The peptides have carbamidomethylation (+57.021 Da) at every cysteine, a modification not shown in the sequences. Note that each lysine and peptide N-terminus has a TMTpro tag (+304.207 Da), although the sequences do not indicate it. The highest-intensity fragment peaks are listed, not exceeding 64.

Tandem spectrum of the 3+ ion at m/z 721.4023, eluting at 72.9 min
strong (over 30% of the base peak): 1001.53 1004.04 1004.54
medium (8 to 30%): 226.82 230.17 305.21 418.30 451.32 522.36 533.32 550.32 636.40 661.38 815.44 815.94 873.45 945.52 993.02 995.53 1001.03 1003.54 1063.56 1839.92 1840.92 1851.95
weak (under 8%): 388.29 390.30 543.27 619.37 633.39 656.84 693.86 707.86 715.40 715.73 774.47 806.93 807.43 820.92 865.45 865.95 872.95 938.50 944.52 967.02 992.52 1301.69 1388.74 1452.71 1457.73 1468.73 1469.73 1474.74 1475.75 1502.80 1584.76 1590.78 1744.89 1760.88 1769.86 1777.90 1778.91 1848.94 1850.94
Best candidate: unidentified
Measured neutral mass: 2161.185 Da

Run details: Protein cleavage by trypsin. Which instrument? Orbitrap Fusion Lumos.